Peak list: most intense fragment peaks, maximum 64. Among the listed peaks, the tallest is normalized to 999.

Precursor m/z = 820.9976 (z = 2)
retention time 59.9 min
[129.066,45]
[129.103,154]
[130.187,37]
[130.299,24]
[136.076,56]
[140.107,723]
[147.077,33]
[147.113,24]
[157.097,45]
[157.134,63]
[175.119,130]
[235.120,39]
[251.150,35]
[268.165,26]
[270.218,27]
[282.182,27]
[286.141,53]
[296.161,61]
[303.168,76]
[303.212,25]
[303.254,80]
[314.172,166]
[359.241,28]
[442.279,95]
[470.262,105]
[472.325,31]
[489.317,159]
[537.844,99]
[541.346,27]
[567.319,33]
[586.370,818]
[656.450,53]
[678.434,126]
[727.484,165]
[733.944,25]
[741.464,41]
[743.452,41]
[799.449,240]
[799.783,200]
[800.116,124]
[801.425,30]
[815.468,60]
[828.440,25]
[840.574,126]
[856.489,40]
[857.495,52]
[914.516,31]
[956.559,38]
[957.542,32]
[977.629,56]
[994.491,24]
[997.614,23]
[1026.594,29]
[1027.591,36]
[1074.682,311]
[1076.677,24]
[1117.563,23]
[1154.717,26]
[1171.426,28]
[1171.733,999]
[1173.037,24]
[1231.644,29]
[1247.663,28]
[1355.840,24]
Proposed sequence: GVEK[+56.0262]PPHLAALILAR - 90%
PTMs: propionylation on K4
Chemical formula: C76H129N21O19
Monoisotopic mass: 1639.9774 Da
Share of listed intensity explained: 61%
Cleavages seen: 11 of 14
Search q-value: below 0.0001
Protein: N-acylneuraminate cytidylyltransferase (CMAS, Q8NFW8)
Position in protein: 38-52
Order taken from the database: G1-V2, A10-L11, L13-A14
Identified fragments:
1171.733  y11+
586.370  y11++
1074.682  y10+
314.172  int(EK[+56.0262])
727.484  y7+
489.317  y9++
129.103  a2+
175.119  y1+
840.574  y8+
678.434  y12++
470.262  b4+
537.844  y10++
296.161  int(EK[+56.0262]-H2O)
977.629  y9+
286.141  b3+
656.450  y6+
157.097  b2+
235.120  int(PH)
251.150  int(HL)
567.319  b5+
914.516  b8+
472.325  y4+
801.425  b7+
359.241  y3+
282.182  int(K[+56.0262]P)
1154.717  y11-NH3+
733.944  b14++

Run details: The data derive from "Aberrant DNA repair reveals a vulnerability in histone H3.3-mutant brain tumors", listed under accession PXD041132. The sample was prepared from Homo sapiens. The sample: strain: U2OS; material: cells (histone gel bands from total extract). Digestion protease: trypsin. Mass spectrometer Q Exactive HF, fragmentation HCD.